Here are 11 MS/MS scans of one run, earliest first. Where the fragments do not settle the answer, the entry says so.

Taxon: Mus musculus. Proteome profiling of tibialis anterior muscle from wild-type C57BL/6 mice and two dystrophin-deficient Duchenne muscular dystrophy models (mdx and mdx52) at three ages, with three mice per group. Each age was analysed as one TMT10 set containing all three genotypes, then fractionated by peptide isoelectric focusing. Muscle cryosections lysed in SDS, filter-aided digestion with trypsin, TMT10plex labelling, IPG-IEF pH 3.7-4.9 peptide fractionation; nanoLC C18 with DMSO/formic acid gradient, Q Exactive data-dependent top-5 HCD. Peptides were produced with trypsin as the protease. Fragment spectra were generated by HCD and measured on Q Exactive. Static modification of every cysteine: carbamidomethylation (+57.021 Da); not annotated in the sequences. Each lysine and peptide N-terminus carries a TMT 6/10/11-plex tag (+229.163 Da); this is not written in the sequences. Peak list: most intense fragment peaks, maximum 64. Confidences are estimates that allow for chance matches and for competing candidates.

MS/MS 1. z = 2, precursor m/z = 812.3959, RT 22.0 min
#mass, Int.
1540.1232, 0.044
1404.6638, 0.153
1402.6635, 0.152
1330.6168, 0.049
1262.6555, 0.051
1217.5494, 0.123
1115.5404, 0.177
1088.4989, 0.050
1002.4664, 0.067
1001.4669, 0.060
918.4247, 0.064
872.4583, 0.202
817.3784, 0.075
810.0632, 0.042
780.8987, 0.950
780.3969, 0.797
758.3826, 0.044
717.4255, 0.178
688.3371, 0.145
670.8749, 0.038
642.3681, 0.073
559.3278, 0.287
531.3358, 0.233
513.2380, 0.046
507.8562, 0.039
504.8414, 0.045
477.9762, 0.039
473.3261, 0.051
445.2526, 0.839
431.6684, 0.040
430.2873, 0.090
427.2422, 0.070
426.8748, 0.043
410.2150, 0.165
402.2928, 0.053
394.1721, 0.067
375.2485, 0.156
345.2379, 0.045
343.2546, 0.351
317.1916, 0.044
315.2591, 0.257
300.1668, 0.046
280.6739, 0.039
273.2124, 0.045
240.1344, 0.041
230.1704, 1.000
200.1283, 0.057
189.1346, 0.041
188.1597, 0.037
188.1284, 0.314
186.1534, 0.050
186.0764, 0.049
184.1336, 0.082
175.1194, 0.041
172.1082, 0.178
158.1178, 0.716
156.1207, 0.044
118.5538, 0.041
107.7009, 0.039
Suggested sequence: LSEM(+15.99)TEQDQQR(+14.02)
Assignment confidence: 0.90
Lower-ranked matches: none close
Marked peaks:
mz,ion
189.1346,y1
317.1916,y2
445.2526,y3
688.3371,y5
817.3784,y6
918.4247,y7
343.2546,b1
430.2873,b2
559.3278,b3
172.1082,y1-NH3
300.1668,y2-NH3
427.2422,y3-H2O
1001.4669,y8-CH4SO
642.3681,b4-CH4SO
872.4583,b6-CH4SO
1115.5404,b8-CH4SO
315.2591,a1
402.2928,a2
531.3358,a3
780.3969,parent-CH4SO^2
230.1704,cleaved tag
780.8987,parent-CH4SO^2 13C
1002.4664,y8-CH4SO 13C

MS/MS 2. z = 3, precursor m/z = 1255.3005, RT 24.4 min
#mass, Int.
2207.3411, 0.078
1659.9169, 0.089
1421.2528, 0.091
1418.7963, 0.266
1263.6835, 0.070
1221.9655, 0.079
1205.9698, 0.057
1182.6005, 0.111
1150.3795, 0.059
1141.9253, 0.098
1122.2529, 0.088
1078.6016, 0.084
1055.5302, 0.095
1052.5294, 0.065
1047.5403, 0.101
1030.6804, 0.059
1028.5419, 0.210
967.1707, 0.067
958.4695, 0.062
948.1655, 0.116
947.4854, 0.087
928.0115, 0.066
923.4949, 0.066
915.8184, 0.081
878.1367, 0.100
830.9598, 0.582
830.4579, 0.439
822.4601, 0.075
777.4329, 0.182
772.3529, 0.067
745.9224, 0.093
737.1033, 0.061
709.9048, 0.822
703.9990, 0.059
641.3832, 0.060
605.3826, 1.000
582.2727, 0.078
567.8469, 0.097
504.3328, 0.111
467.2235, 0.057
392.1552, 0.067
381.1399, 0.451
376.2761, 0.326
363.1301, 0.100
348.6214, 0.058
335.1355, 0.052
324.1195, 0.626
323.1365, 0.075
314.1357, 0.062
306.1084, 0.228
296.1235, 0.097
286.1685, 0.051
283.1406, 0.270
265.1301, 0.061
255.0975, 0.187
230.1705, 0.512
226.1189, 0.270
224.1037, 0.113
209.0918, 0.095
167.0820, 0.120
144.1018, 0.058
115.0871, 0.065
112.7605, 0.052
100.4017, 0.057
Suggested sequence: IHQIGPGMVQQIQSVCMECQ(+0.98)GHGERISPK
Assignment confidence: 0.15
Lower-ranked matches: IHQIGPGMVQQIQSVCMECQGHGERISPK selected as M+1 (confidence 0.05); IHQIGPGMVQQIQ(+0.98)SVCMECQGHGERISPK (confidence 0.05)
Either deamidation, or the instrument picked a heavier isotope.
Marked peaks, assuming the first:
mz,ion
376.2761,y1
1418.7963,b11
709.9048,b11^2
1659.9169,b13
830.4579,b13^2
230.1705,cleaved tag
830.9598,b13^2 13C

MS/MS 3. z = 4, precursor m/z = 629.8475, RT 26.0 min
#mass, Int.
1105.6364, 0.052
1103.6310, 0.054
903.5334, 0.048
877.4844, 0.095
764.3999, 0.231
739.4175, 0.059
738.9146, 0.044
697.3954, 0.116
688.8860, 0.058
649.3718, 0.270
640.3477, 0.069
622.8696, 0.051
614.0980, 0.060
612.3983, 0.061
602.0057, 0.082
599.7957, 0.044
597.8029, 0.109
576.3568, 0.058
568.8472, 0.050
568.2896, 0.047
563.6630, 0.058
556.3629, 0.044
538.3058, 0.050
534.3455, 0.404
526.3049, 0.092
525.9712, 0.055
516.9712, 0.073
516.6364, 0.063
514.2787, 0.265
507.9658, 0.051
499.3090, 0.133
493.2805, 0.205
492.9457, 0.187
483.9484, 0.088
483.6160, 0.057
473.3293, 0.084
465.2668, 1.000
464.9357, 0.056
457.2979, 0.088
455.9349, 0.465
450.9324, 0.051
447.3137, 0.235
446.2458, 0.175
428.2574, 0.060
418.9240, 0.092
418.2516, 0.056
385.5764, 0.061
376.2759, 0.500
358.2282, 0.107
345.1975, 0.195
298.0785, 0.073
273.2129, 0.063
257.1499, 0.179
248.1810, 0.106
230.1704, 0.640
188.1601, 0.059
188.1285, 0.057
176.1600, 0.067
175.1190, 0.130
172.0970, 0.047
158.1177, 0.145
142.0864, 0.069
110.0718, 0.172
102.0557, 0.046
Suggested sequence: DTPPKREE(-18.01)M(+15.99)VLDDSAK
Assignment confidence: 0.45
Lower-ranked matches: DTPPKRE(-18.01)EM(+15.99)VLDDSAK (confidence 0.45)
These differ only in where the modification sits.
Marked peaks, assuming the first:
mz,ion
376.2759,y1
447.3137,y2
534.3455,y3
649.3718,y4
764.3999,y5
877.4844,y6
345.1975,b1
446.2458,b2
640.3477,b4
499.3090,b5^2
428.2574,b7^3
697.3954,b8^2
465.2668,b8^3
514.2787,b9^3
568.8472,b6-NH3^2
688.8860,b8-NH3^2
418.2516,a2
102.0557,immonium E
230.1704,cleaved tag

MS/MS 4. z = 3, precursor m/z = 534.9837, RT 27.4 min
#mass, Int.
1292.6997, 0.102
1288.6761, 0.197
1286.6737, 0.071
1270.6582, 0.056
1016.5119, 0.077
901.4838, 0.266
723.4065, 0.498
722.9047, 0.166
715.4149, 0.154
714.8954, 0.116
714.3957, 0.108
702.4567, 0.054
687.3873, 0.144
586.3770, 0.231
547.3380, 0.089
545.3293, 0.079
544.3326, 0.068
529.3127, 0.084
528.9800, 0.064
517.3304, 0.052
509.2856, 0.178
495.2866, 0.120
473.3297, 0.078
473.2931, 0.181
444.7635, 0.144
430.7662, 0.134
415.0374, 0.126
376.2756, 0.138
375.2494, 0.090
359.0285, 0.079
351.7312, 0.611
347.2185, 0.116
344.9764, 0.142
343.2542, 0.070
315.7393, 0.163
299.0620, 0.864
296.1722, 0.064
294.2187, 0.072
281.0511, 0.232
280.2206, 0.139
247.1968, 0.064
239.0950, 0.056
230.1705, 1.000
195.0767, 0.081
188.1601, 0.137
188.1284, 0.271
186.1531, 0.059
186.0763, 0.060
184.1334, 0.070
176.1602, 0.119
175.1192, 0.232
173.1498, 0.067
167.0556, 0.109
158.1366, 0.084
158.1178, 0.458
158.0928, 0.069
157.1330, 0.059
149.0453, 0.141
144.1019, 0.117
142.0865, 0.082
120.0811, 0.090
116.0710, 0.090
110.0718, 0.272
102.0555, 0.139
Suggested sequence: KDGEEID(-18.01)K
Assignment confidence: 0.90
Lower-ranked matches: none close
Marked peaks:
mz,ion
376.2756,y1
473.2931,y2
586.3770,y3
715.4149,y4
901.4838,y6
1016.5119,y7
294.2187,b1^2
702.4567,b2
351.7312,b2^2
444.7635,b4^2
509.2856,b5^2
528.9800,parent-H2O^3
102.0555,immonium E
230.1705,cleaved tag
529.3127,parent-H2O^3 13C

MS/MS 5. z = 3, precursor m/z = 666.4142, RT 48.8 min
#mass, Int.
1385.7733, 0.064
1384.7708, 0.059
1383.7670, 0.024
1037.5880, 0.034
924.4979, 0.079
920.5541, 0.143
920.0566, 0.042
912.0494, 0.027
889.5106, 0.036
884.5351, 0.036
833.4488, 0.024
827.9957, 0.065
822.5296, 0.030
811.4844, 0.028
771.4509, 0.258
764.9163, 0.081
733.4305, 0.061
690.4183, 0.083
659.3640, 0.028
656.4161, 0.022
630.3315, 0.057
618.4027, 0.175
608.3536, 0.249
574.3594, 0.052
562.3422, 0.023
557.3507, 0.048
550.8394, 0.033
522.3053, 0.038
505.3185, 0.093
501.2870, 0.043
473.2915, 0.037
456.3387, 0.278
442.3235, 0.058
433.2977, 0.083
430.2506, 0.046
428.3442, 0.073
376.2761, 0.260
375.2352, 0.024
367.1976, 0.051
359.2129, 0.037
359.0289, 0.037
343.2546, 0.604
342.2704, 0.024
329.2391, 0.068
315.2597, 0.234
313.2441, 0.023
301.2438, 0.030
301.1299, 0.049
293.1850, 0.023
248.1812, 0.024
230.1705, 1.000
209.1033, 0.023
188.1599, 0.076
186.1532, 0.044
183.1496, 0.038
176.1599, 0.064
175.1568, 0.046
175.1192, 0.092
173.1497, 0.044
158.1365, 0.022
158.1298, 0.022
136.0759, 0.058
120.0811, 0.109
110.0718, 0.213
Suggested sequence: LIPD(-18.01)SIGKDIEK
Assignment confidence: 0.70
Lower-ranked matches: LIPDS(-18.01)IGKDIEK (confidence 0.15)
These differ only in where the modification sits.
Marked peaks, assuming the first:
mz,ion
376.2761,y1
505.3185,y2
618.4027,y3
733.4305,y4
574.3594,y6^2
771.4509,y10^2
827.9957,y11^2
343.2546,b1
456.3387,b2
690.4183,b9^2
811.4844,b11^2
315.2597,a1
428.3442,a2
230.1705,cleaved tag

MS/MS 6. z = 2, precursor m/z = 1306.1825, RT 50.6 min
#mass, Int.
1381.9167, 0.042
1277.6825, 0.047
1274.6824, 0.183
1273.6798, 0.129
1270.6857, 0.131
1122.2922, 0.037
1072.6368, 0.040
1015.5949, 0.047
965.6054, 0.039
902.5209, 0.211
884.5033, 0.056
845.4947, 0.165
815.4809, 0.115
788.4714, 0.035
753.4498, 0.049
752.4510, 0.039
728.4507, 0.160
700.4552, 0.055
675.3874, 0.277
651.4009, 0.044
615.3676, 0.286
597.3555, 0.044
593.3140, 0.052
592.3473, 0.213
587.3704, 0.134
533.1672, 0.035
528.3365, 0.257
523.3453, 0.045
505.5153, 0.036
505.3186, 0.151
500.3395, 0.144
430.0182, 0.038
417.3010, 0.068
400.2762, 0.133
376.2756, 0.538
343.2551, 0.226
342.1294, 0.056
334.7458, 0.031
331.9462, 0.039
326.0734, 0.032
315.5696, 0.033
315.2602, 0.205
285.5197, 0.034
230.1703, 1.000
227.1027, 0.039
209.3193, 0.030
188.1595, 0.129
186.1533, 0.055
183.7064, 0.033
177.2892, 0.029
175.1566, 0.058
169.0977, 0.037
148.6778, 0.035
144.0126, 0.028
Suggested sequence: IGQSLSSLTCPAEQGIM(+15.99)SEK selected as M+1
Assignment confidence: 0.85
Lower-ranked matches: IGQSLSSLTCP(+15.99)AEQGIMSEK selected as M+1 (confidence 0.15)
These differ only in where the modification sits.
Marked peaks, assuming the first:
mz,ion
376.2756,y1
505.3186,y2
592.3473,y3
343.2551,b1
400.2762,b2
528.3365,b3
615.3676,b4
728.4507,b5
815.4809,b6
902.5209,b7
1015.5949,b8
675.3874,y4-CH4SO
788.4714,y5-CH4SO
845.4947,y6-CH4SO
1270.6857,y10-CH4SO
597.3555,b4-H2O
884.5033,b7-H2O
315.2602,a1
500.3395,a3
587.3704,a4
700.4552,a5
1273.6798,parent-CH4SO^2
169.0977,internal PA
230.1703,cleaved tag

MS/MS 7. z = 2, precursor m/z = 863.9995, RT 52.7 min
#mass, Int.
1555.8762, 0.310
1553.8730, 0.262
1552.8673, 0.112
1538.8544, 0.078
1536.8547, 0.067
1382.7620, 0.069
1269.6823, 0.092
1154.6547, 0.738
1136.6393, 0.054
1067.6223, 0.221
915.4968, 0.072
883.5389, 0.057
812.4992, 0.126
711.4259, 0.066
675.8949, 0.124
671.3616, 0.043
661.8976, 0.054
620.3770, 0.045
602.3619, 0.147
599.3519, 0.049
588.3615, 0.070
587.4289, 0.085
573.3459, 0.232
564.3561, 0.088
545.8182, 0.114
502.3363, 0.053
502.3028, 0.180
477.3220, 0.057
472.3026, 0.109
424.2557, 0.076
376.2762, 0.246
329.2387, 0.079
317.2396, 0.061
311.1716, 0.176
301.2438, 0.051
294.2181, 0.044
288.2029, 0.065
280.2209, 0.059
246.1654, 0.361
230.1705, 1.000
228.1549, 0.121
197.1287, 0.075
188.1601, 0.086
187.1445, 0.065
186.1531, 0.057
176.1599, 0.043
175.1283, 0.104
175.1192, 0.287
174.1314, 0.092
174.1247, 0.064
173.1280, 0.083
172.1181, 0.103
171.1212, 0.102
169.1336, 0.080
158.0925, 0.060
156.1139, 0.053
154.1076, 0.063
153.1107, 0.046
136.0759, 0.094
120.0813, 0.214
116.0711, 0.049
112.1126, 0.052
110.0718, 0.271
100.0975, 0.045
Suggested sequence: no reliable match

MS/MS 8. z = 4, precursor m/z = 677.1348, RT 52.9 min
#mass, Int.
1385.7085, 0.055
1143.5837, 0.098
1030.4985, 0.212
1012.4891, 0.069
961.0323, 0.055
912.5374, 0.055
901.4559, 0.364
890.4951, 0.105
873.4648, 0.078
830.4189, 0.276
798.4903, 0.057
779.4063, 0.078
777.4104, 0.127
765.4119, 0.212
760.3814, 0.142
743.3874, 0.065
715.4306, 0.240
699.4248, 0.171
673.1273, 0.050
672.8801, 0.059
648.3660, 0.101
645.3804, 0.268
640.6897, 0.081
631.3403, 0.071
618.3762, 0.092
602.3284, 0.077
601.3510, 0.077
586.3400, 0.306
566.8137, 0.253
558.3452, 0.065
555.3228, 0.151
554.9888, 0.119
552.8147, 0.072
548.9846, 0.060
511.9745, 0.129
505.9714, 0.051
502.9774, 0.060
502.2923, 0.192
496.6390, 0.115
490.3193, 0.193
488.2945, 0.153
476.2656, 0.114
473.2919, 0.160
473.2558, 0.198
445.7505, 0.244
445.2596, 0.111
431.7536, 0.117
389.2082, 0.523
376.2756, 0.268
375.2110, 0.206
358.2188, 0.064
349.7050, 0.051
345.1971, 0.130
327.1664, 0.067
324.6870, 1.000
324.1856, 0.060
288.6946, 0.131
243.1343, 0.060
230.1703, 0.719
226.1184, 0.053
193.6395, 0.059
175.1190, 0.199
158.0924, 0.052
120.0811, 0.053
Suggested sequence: DQLIVNLLKEEQAPQNK + a calcium ion in place of two protons (+37.947 Da) (site open)
Assignment confidence: 0.90
Lower-ranked matches: none close
Marked peaks:
mz,ion
376.2756,y1
490.3193,y2
618.3762,y3
715.4306,y4
358.2188,y4^2
345.1971,b1
473.2558,b2
586.3400,b3
699.4248,b4
798.4903,b5
912.5374,b6
473.2919,y2-NH3
601.3510,y3-NH3
349.7050,y4-NH3^2
445.2596,a2
558.3452,a3
672.8801,parent-NH3^4
230.1703,cleaved tag
673.1273,parent-NH3^4 13C

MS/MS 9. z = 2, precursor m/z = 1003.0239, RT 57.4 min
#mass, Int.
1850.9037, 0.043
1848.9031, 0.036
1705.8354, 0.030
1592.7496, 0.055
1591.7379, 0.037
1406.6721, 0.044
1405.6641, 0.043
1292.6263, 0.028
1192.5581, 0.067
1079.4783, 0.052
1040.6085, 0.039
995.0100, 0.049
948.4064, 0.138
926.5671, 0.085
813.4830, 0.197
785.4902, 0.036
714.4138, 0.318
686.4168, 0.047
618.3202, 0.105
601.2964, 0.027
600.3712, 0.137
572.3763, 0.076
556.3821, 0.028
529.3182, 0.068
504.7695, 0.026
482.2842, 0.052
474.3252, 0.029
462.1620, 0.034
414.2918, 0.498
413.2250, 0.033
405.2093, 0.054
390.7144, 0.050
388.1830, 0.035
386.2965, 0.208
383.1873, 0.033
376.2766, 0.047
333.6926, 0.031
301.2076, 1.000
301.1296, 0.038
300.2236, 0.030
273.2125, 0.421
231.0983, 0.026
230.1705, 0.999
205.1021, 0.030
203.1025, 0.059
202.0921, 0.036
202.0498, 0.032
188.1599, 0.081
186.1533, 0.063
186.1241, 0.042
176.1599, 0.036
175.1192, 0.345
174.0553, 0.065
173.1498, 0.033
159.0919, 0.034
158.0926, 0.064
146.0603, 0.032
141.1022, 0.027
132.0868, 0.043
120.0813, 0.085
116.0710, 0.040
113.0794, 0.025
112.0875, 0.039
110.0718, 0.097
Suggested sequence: AIWNVINW(+31.99)ENVTER
Assignment confidence: 0.90
Lower-ranked matches: none close
Marked peaks:
mz,ion
175.1192,y1
405.2093,y3
618.3202,y5
1079.4783,y8
1192.5581,y9
1405.6641,y11
1591.7379,y12
301.2076,b1
414.2918,b2
600.3712,b3
714.4138,b4
813.4830,b5
926.5671,b6
1040.6085,b7
158.0926,y1-NH3
388.1830,y3-NH3
601.2964,y5-NH3
948.4064,y7-NH3
273.2125,a1
386.2965,a2
572.3763,a3
686.4168,a4
785.4902,a5
203.1025,internal TE-CO
231.0983,internal TE
301.1296,internal WN
462.1620,internal NW(+31.99)E
112.0875,immonium R-NH3
159.0919,immonium W
230.1705,cleaved tag
1406.6721,y11 13C
1592.7496,y12 13C

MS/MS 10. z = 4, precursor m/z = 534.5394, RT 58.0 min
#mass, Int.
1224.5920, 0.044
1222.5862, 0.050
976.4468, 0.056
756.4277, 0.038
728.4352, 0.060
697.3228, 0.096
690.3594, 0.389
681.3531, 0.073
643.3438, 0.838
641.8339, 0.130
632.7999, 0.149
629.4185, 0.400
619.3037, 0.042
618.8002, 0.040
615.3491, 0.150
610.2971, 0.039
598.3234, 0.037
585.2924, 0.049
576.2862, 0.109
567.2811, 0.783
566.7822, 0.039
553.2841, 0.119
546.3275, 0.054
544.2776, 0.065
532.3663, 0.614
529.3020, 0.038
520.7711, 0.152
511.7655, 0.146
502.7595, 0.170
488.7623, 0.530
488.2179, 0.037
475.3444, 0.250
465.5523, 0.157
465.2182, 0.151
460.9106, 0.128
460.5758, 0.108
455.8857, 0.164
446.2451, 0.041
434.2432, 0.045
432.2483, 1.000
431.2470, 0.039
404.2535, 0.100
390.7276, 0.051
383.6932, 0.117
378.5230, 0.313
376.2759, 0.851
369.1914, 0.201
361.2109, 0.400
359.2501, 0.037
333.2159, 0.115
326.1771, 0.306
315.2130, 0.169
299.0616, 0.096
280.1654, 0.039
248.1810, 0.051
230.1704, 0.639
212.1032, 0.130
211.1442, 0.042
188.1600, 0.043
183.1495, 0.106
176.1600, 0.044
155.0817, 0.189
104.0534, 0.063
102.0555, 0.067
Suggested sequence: unassigned

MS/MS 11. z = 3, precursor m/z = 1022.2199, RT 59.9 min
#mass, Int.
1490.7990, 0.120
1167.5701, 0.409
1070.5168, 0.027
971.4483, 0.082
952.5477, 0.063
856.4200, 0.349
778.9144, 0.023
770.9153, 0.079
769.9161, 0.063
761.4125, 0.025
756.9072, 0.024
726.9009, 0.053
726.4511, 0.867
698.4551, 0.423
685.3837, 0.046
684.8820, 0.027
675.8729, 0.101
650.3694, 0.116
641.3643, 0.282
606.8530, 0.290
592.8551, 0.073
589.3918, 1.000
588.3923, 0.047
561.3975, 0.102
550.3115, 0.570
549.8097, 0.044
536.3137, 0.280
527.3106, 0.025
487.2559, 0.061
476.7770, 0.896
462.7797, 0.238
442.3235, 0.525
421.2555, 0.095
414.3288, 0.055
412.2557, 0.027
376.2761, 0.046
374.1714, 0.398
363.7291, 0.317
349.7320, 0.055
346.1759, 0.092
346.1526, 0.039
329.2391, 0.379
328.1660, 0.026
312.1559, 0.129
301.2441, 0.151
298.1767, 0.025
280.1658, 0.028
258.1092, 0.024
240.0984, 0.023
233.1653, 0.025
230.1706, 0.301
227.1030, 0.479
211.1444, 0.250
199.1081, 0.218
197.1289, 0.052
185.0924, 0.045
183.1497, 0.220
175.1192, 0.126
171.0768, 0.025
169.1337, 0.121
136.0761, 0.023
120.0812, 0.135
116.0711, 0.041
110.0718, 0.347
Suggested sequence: VIFHPEFLSSTSPLLPVDYE(+14.02)EFVR
Assignment confidence: 0.45
Lower-ranked matches: VIFHPEFLSSTSPLLPVDYEE(+14.02)FVR (confidence 0.45)
These differ only in where the modification sits.
Marked peaks, assuming the first:
mz,ion
175.1192,y1
421.2555,y3
856.4200,y6
971.4483,y7
1070.5168,y8
1167.5701,y9
1490.7990,y12
329.2391,b1
442.3235,b2
589.3918,b3
726.4511,b4
363.7291,b4^2
412.2557,b5^2
952.5477,b6
476.7770,b6^2
550.3115,b7^2
606.8530,b8^2
650.3694,b9^2
641.3643,b9-H2O^2
684.8820,b10-H2O^2
778.9144,b12-H2O^2
301.2441,a1
414.3288,a2
561.3975,a3
698.4551,a4
169.1337,internal PV-CO
183.1497,internal PL-CO
185.0924,internal SP
197.1289,internal PV
199.1081,internal PE-CO
211.1444,internal PL
227.1030,internal PE
280.1658,internal SPL-H2O
298.1767,internal SPL
312.1559,internal PVD
374.1714,internal PEF
487.2559,internal PEFL
110.0718,immonium H
120.0812,immonium F
136.0761,immonium Y
230.1706,cleaved tag